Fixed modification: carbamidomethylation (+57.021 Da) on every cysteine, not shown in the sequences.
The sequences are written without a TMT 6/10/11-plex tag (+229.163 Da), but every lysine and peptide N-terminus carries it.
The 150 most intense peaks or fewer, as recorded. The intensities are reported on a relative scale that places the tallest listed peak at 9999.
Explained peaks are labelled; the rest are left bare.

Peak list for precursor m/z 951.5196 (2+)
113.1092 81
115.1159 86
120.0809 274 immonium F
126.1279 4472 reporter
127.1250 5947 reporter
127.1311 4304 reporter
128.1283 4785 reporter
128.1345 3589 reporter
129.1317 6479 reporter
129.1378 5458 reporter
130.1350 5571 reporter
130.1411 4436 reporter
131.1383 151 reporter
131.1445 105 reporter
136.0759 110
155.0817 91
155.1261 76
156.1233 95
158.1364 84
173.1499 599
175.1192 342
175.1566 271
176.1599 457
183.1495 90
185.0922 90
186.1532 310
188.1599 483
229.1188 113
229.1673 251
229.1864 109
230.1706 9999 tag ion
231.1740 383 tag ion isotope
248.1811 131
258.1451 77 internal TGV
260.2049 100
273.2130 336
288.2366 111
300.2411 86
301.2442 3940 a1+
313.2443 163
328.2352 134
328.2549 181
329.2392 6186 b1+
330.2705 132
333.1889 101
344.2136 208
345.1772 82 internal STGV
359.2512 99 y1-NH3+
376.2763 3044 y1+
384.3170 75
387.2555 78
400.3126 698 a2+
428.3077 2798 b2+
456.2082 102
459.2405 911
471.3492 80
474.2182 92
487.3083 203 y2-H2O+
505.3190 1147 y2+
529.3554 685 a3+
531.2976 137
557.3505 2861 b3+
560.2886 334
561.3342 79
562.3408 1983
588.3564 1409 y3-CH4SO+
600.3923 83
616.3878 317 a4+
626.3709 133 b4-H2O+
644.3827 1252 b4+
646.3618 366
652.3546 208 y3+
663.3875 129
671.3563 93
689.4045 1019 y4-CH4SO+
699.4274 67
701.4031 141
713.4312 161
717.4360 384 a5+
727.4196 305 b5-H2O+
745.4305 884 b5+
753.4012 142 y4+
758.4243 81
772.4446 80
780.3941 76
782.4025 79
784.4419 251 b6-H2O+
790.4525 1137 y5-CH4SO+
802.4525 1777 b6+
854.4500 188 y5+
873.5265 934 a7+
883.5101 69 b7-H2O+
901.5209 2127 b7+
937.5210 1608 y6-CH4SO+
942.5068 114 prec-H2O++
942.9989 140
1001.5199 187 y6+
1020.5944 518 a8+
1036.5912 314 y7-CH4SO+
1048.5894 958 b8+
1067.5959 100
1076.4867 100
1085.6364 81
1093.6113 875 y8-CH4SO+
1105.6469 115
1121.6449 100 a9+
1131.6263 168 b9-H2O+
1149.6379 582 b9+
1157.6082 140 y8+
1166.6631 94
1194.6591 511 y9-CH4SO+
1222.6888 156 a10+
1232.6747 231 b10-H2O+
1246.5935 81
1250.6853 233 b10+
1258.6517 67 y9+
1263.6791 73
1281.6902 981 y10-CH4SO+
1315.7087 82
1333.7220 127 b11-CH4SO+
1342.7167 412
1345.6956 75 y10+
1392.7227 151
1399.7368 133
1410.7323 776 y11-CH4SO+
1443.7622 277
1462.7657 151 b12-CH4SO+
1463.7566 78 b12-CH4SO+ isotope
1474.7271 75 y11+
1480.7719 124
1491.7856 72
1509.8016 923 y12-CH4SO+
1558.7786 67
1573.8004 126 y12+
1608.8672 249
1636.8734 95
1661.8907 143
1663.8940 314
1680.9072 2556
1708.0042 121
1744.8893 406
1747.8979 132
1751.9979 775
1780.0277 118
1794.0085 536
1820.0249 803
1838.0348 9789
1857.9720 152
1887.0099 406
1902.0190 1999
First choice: VVESTGVFTTM[+15.9949]EK (firm, 99%)
Modified residues: oxidation on M11; Theoretical neutral mass: 1901.0222 Da; Error: +1.3 ppm; Intensity explained: 76%; Bond coverage: 12 of 12; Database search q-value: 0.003

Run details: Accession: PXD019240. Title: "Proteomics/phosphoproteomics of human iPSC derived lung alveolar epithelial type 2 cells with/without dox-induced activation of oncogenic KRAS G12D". The sample is from Homo sapiens. The sample: strain: iPSC line with NKX2-1 GFP and SFTPC tdTomato reporters; material: iPSC-derived alveolar epithelial type 2 cells; genotype: doxycycline-inducible KRAS G12D in AAVS1; extract: whole proteome; tmt mix: doxycycline vs vehicle. Proteolysis: trypsin. Spectra were acquired on Q Exactive HF-X. These are deconvoluted peaks, so an ion of higher charge, the precursor included, can appear at its 1+ m/z.